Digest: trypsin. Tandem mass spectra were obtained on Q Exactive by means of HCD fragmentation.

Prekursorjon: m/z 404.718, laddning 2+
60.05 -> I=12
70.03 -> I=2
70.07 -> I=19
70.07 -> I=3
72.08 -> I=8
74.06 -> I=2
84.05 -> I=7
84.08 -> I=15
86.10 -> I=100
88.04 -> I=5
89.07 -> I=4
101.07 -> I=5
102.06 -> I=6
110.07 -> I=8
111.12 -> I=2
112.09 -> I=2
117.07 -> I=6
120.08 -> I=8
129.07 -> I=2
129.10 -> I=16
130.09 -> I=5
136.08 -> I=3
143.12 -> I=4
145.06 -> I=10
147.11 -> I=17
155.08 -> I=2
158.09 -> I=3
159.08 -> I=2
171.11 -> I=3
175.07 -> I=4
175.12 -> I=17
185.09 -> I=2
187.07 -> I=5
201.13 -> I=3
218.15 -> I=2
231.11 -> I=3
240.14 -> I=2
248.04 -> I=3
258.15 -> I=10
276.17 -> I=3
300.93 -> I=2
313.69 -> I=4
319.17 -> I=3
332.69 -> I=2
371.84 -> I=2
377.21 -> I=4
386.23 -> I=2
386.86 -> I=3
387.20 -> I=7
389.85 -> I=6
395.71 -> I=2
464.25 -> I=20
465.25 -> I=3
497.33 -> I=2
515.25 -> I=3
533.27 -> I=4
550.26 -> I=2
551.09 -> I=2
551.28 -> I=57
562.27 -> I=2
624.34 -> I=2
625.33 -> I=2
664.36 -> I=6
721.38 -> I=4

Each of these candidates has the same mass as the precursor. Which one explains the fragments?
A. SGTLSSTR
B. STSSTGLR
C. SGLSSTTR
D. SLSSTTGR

SGLSSTTR, labeled C. Tally of matched b and y ions: 6 for A, 2 for B, 9 for C and 3 for D.

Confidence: almost certain
Fragment ions: 175.12 -> y1, 276.17 -> y2, 377.21 -> y3, 464.25 -> y4, 551.28 -> y5, 664.36 -> y6, 332.69 -> y6²⁺, 721.38 -> y7, 145.06 -> b2, 158.09 -> y1-NH3, 258.15 -> y2-H2O, 533.27 -> y5-H2O, 240.14 -> b3-H2O, 515.25 -> b6-H2O, 60.05 -> a1, 117.07 -> a2, 395.71 -> p-H2O²⁺, 143.12 -> internal GL-CO, 171.11 -> internal GL, 175.07 -> internal SS, 201.13 -> internal LS, 74.06 -> imm T, 86.10 -> imm L/I, 112.09 -> imm R-NH3